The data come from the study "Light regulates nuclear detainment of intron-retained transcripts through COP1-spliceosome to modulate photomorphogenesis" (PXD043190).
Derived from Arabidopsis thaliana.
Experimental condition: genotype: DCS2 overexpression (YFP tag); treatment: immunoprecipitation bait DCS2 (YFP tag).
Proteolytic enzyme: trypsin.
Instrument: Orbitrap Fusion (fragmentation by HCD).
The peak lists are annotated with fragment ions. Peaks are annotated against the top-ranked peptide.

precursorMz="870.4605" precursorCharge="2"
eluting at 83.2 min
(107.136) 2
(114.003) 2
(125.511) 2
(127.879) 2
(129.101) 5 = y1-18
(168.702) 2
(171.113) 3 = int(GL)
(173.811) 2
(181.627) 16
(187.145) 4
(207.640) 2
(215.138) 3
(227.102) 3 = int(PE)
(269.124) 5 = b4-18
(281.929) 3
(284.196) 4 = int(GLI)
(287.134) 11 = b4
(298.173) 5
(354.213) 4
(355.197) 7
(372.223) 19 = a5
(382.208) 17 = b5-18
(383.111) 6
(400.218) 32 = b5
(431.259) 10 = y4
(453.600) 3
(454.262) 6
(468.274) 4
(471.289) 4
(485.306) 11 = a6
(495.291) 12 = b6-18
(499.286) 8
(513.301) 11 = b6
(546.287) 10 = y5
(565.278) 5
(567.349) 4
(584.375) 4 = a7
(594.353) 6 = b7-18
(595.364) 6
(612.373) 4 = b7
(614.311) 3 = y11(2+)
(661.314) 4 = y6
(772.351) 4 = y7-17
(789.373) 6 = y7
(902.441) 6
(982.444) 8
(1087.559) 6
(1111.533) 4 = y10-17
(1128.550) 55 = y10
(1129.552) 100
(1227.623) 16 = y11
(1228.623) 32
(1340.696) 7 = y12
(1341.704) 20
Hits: {"TGAGLIVPEIQDDGQVK": "almost certain, 99%"}
PTMs: none
Formula: C75H126N20O27
Calculated monoisotopic mass: 1738.9101 Da
Error: -2.1 ppm
Matched intensity: 49%
Backbone bonds with an ion: 8 of 16
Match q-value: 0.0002
Measured neutral mass: 1738.906 Da
Residues whose order the peaks leave open: T1-G4, P8-I10, G14-K17